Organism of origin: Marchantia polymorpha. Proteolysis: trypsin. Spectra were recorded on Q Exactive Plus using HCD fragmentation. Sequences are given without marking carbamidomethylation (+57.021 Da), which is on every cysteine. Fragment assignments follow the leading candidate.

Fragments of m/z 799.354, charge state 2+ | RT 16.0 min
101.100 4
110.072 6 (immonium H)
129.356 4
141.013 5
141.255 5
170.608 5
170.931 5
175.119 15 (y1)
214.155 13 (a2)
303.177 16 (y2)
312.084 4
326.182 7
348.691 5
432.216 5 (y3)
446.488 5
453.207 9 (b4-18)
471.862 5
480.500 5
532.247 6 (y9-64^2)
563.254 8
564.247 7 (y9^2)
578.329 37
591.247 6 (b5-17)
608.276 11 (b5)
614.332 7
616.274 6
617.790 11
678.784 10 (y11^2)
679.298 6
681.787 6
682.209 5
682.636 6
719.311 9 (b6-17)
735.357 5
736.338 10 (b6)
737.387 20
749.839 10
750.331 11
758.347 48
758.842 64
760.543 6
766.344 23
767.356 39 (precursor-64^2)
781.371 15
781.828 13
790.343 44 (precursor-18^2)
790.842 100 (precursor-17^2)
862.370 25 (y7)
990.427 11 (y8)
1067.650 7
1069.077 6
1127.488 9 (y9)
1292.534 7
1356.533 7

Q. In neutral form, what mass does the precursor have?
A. 1596.693 Da, which is the difference m/z − 1.00728 multiplied by 2.

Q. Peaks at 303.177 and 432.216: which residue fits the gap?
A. That is a gap of 129.039, so it matches glutamate (E) (residue mass 129.043).

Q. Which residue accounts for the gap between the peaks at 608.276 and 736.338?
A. For a gap of 128.062, the match is glutamine (Q), with residue mass 128.059.

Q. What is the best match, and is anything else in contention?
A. {"QINDHQGPM(ox)EEQR": 0.99}